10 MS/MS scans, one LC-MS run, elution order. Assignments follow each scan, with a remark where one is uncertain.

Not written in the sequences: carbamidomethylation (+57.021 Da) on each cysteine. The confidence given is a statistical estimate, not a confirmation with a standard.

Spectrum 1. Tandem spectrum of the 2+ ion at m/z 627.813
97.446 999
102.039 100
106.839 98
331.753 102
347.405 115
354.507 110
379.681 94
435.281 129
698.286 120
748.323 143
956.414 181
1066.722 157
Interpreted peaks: 956.414 y9+; 748.323 y7+
Putative peptide: KAVAHGDGDTQR
Assignment confidence: 60%

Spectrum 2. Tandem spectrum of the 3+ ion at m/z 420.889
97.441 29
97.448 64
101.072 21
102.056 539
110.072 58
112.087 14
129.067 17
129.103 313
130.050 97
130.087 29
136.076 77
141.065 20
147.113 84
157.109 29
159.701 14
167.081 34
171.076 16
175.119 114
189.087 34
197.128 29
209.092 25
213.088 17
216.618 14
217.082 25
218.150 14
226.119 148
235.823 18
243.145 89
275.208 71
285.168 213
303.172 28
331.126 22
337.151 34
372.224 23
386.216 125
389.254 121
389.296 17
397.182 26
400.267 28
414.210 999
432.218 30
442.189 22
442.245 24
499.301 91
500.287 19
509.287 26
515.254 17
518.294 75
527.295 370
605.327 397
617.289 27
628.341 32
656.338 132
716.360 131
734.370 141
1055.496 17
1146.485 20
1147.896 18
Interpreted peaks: 414.210 b3+; 102.056 Imm-E; 605.327 y5+; 527.295 b4+; 129.103 y1-H2O+; 285.168 b2+; 734.370 y6+; 656.338 b5+; 716.360 y6-H2O+; 386.216 a3+; 389.254 y3+; 499.301 a4+; 243.145 internal NK; 147.113 y1+; 518.294 y4+; 275.208 y2+; 189.087 internal ES-CO; 628.341 a5+; 130.087 y1-NH3+; 509.287 b4-H2O+; 397.182 b3-NH3+; 217.082 internal ES; 372.224 y3-NH3+; 331.126 internal SEN; 101.072 Imm-Q; 500.287 y4-H2O+; 112.087 Imm-R-NH3
Putative peptide: RQELESENKK
Assignment confidence: 99%
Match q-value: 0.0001

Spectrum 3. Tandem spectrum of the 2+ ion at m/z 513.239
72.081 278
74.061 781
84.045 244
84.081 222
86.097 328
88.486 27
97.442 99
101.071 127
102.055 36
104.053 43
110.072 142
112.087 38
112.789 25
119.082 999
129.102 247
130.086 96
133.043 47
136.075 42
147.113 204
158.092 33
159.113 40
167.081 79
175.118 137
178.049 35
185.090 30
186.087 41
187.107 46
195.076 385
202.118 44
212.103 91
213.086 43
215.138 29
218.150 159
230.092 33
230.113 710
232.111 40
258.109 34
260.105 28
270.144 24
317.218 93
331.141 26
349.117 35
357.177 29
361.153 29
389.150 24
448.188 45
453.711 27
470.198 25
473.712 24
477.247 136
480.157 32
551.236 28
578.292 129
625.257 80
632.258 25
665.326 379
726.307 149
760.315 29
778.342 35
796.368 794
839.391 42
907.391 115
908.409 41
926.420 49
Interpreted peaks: 796.368 y7+; 74.061 a1+; 230.113 b2+; 665.326 y6+; 72.081 Imm-V; 129.102 y1-H2O+; 84.045 Imm-Q-NH3; 84.081 Imm-K-NH3; 147.113 y1+; 218.150 y2+; 477.247 y4+; 578.292 y5+; 101.071 Imm-Q; 907.391 y8-NH3+; 130.086 y1-NH3+; 317.218 y3+; 212.103 b2-H2O+; 133.043 Imm-C(cam); 448.188 b4+; 202.118 a2+; 213.086 b2-NH3+; 104.053 Imm-M; 232.111 internal QM-CO; 349.117 internal STC; 480.157 internal MSTC; 361.153 b3+; 260.105 internal QM; 453.711 y8-H2O++; 331.141 internal CVA
Putative peptide: TQMSTCVAK
Assignment confidence: 99%
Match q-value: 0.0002

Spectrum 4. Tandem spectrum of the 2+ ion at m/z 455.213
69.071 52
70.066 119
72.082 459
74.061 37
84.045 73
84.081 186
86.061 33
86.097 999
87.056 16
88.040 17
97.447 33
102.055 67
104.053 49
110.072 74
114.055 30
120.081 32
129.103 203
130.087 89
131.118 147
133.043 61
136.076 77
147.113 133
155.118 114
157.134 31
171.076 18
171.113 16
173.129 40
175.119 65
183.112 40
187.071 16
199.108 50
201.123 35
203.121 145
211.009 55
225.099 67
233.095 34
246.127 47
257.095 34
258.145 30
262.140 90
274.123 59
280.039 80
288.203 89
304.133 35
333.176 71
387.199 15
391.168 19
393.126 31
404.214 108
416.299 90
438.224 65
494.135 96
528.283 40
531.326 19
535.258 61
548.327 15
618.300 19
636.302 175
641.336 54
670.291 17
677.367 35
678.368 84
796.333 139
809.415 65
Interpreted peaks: 86.097 Imm-L/I; 129.103 y1-H2O+; 84.081 Imm-K-NH3; 636.302 y6+; 796.333 y7+; 147.113 y1+; 404.214 y4+; 262.140 y2+; 130.087 y1-NH3+; 333.176 y3+; 535.258 y5+; 133.043 Imm-C(cam); 274.123 b2+; 104.053 Imm-M; 246.127 a2+; 74.061 Imm-T; 304.133 internal TMA; 393.126 internal CTM; 88.040 Imm-D
Putative peptide: ICTMAADK
Assignment confidence: 99%
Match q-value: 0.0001

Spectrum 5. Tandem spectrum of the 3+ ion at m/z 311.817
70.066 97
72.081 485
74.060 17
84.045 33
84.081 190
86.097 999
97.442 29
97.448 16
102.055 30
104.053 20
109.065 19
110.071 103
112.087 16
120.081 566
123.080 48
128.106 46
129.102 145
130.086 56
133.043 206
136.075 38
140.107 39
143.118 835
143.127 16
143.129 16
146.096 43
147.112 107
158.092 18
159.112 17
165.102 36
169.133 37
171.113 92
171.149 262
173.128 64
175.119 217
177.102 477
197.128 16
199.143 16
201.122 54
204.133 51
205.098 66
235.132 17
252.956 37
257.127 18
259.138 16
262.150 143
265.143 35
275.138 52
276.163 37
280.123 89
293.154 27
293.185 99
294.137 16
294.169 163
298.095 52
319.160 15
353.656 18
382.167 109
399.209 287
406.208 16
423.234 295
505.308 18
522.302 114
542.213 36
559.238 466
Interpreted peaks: 86.097 Imm-L/I; 143.118 a2+; 120.081 Imm-F; 177.102 internal GF-CO; 559.238 y4+; 399.209 y3+; 175.119 y1+; 133.043 Imm-C(cam); 262.150 y2+; 382.167 y6++; 110.071 Imm-H; 171.113 b2+; 280.123 y4++; 205.098 internal GF; 298.095 internal CH; 542.213 y4-NH3+; 158.092 y1-NH3+; 353.656 y5++; 112.087 Imm-R-NH3
Putative peptide: GLGFCHSR
Assignment confidence: 99%
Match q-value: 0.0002

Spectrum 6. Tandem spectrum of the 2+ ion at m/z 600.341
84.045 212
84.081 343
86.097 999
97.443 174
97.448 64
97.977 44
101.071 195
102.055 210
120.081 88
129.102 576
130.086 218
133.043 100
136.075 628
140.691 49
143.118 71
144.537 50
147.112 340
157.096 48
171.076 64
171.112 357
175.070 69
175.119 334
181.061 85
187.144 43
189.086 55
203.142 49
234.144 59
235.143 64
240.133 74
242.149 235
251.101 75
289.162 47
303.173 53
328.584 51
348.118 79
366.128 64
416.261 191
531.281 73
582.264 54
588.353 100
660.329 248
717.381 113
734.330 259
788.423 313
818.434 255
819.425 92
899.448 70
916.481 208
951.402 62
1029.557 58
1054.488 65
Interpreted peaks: 86.097 Imm-L/I; 171.112 b2+; 84.081 Imm-K-NH3; 175.119 y1+; 788.423 y6+; 660.329 y5+; 84.045 Imm-E-H2O; 102.055 Imm-E; 916.481 y7+; 101.071 Imm-Q; 416.261 y3+; 531.281 y4+; 143.118 a2+; 899.448 y7-NH3+; 1029.557 y8+; 303.173 y2+
Putative peptide: VAIQKEDLQR
Assignment confidence: 99%
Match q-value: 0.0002

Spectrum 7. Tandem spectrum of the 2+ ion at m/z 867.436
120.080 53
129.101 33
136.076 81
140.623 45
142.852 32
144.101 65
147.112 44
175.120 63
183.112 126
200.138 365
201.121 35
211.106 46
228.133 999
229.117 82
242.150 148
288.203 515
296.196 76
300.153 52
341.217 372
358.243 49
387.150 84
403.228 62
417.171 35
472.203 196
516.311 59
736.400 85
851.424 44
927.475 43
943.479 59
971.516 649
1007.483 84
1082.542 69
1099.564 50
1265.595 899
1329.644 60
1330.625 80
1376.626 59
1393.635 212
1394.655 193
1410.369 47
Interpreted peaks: 228.133 b2+; 1265.595 y11+; 288.203 y2+; 341.217 b3+; 200.138 a2+; 1393.635 y12+; 242.150 internal IQ; 736.400 y6+; 229.117 internal DI; 136.076 Imm-Y; 175.120 y1+; 403.228 y3+; 1376.626 y12-NH3+; 211.106 b2-NH3+; 851.424 y7+; 201.121 internal DI-CO
Putative peptide: LNIQPSETDYAVDIR
Assignment confidence: 99%
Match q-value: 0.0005

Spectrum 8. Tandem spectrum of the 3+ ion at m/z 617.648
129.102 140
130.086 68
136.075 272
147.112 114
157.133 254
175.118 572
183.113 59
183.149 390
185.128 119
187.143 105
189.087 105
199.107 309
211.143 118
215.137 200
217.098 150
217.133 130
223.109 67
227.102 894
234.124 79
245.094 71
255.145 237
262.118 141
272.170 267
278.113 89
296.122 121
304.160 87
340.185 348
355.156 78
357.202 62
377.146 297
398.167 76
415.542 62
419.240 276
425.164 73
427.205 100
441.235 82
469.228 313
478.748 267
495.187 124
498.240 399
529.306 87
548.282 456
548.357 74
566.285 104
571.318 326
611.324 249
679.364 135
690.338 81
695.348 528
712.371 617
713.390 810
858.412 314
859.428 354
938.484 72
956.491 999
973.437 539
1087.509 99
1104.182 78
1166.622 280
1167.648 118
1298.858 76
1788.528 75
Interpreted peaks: 956.491 y8+; 712.371 y6+; 175.118 y1+; 695.348 y6-NH3+; 498.240 y4+; 340.185 internal PEI; 469.228 internal PEIE; 1166.622 y10+; 478.748 y8++; 611.324 y5+; 679.364 internal PEIEPL; 296.122 b3-H2O+; 189.087 a2+; 427.205 y3+; 425.164 b4-H2O+; 938.484 y8-H2O+
Putative peptide: ESPEIEPLPFTLAHDR
Assignment confidence: 99%
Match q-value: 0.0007

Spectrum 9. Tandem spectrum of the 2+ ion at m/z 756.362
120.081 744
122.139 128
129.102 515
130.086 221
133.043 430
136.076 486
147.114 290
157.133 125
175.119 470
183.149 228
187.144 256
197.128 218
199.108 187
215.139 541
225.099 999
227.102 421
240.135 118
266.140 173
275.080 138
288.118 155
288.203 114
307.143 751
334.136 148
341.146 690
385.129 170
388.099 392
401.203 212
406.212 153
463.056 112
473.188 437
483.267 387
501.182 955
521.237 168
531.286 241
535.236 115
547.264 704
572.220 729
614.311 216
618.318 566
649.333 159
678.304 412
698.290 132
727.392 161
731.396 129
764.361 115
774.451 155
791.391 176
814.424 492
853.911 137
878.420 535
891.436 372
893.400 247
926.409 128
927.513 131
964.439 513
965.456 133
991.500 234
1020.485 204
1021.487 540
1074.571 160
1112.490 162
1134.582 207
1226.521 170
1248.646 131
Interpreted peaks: 120.081 Imm-F; 547.264 y4+; 878.420 y7+; 129.102 a2+; 814.424 y7-CH4SO+; 175.119 y1+; 133.043 Imm-C(cam); 678.304 y5+; 483.267 y4-CH4SO+; 991.500 y8+; 614.311 y5-CH4SO+; 791.391 y6+; 727.392 y6-CH4SO+; 1074.571 y9-CH4SO+; 965.456 b9+
Putative peptide: VGGCFLSLMPQM(ox)R
Assignment confidence: 99%
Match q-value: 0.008

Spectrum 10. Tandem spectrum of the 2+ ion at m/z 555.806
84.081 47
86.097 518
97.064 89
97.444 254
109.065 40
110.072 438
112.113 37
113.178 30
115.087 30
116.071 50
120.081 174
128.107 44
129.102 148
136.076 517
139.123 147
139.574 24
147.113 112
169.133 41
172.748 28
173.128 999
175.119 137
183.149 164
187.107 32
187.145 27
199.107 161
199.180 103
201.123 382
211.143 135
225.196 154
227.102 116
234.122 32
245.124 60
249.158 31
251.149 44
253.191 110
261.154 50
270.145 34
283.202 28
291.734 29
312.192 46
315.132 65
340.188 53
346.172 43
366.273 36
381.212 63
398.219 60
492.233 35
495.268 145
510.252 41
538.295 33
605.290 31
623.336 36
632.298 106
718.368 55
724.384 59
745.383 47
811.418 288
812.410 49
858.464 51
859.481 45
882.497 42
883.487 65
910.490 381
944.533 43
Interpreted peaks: 173.128 a2+; 86.097 Imm-L/I; 201.123 b2+; 910.490 y8+; 811.418 y7+; 120.081 Imm-F; 129.102 y1-H2O+; 147.113 y1+; 381.212 y3+; 724.384 y6+; 84.081 Imm-K-NH3; 510.252 y4+; 623.336 y5+; 187.107 internal VS
Putative peptide: SIVSTLESFK
Assignment confidence: 99%
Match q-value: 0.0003

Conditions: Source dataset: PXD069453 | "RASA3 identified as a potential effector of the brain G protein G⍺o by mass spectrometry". The sample was taken from Mus musculus. Proteins were proteolysed with trypsin. Instrument: Q Exactive Plus, HCD.